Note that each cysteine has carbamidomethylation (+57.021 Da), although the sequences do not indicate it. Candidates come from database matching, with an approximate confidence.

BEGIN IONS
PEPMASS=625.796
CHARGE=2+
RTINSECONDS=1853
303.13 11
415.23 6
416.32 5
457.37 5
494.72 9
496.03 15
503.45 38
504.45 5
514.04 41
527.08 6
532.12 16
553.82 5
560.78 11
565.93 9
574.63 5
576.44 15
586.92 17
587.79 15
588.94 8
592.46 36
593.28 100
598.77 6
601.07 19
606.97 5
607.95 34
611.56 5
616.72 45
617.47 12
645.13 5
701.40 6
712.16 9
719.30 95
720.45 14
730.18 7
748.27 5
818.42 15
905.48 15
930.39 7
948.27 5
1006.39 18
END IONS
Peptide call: DETSVSESLQR - 0.99
Modifications: none
Monoisotopic mass: 1249.5786 Da
Matched intensity: 53%
Cleavages seen: 6 of 10
From protein: Nuclear speckle splicing regulatory protein 1 (Nsrp1, Q5NCR9)
Residues: 36-46
Species: Mus musculus
Precursor neutral mass: 1249.577 Da
Assigned peaks: 303.13: y2 | 415.23: b4-H2O | 494.72: y9-H2O 2+ | 503.45: y4 | 504.45: y4 M+1 | 514.04: b5-H2O | 532.12: b5 | 601.07: b6-H2O | 616.72: precursor-H2O 2+ | 701.40: y6-H2O | 719.30: y6 | 720.45: y6 M+1 | 730.18: b7-H2O | 748.27: b7 | 818.42: y7 | 905.48: y8 | 930.39: b9-H2O | 948.27: b9 | 1006.39: y9

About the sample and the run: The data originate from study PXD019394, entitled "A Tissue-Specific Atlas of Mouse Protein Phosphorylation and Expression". The material is from Mus musculus. Part of a tissue atlas of mouse protein expression and phosphorylation across nine tissues. These runs hold brain protein expression profiled by GeLC-MS, with 12 gel slices, and testis phosphoproteome profiled by SCX fractionation and IMAC enrichment, with 12 fractions each injected twice. The sample: run type: fraction series; material: testis; extract: phosphopeptides, SCX-IMAC enrichment; fraction: 6. Digested with trypsin. For these measurements the instrument was LTQ Orbitrap and fragmentation was done by CID. The fragment scans are low resolution (about ±0.5 m/z).